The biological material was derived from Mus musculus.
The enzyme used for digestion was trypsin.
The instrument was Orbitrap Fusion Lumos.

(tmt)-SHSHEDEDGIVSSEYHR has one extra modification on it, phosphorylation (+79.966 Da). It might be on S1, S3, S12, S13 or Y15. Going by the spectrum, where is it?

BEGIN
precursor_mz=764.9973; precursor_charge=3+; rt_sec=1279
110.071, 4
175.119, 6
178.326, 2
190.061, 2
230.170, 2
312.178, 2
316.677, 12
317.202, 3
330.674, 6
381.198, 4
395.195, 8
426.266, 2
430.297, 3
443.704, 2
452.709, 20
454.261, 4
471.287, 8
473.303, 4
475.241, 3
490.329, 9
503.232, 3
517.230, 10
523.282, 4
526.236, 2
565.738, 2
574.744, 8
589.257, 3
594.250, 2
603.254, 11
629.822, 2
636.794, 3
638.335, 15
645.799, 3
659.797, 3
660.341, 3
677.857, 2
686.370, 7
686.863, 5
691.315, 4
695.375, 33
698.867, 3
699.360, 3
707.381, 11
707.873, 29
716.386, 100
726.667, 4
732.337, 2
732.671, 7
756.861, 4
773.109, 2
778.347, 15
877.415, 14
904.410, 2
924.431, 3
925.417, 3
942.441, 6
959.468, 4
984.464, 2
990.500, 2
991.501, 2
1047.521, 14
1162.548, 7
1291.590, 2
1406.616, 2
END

The modification must be on S3, not on S1, to fit b1 at 317.202 and b2 at 454.261. S3, not S12, is consistent with y6 at 778.347, y7 at 877.415 and y9 at 1047.521. Compatible with y6 at 778.347, y7 at 877.415 and y9 at 1047.521: S3. Not compatible: S13. Localized to S3: (tmt)-SHS(ph)HEDEDGIVSSEYHR.

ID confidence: 99%
Ions assigned:
110.071 imm H
175.119 y1
230.170 cleaved tag
312.178 y2
317.202 b1
330.674 b4-H3PO4++
395.195 b5-H3PO4++
426.266 a2
452.709 b6-H3PO4++
454.261 b2
475.241 y3
517.230 b7-H3PO4++
523.282 b3-H3PO4
574.744 b8-H3PO4++
603.254 b3-H2O
659.797 b10-H3PO4++
660.341 b4-H3PO4
691.315 y5
732.337 precursor-H3PO4+++
778.347 y6
877.415 y7
904.410 b6-H3PO4
990.500 y8
991.501 y8 iso1
1047.521 y9
1162.548 y10
1291.590 y11
1406.616 y12